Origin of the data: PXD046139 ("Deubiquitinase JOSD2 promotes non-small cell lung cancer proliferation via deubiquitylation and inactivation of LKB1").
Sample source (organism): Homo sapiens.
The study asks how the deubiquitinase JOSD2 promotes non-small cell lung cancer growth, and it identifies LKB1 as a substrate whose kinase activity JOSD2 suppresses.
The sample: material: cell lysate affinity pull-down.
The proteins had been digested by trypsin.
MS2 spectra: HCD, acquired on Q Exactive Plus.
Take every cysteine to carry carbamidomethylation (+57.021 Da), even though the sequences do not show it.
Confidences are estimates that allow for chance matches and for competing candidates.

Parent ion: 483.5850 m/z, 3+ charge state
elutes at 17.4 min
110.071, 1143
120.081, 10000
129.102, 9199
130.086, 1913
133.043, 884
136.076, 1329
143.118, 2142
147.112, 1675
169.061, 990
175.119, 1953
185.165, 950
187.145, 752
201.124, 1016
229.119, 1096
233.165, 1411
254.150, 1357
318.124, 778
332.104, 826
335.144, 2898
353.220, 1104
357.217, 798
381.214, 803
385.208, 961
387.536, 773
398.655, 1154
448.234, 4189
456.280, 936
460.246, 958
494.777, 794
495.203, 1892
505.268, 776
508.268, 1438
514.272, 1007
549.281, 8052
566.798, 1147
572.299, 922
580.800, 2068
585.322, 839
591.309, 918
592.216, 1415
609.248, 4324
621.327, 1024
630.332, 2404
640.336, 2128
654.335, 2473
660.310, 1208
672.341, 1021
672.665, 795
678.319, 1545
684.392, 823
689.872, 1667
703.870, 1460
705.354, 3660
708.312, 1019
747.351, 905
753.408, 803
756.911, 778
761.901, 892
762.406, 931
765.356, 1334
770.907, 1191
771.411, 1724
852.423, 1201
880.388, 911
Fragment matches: 133.043 -> immonium C(cam), 175.119 -> y1, 318.124 -> y2-NH3, 335.144 -> y2, 357.217 -> b3, 448.234 -> y3, 456.280 -> b4, 549.281 -> y4, 660.310 -> y5-H2O, 678.319 -> y5, 684.392 -> b6, 747.351 -> y6-H2O, 753.408 -> b7-H2O, 765.356 -> y6, 771.411 -> b7, 880.388 -> y7
Possible sequences:
- VKEVLDSETLCR | 98%
PTMs: only the fixed ones | Theoretical neutral mass: 1447.7341 Da | Error: -0.6 ppm | Matched intensity: 27% | Cleavages seen: 9 of 11 | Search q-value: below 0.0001 | Source protein: Serine/threonine-protein kinase STK11 (STK11, Q15831) | Position in protein: 63-74 | Precursor neutral mass: 1447.733 Da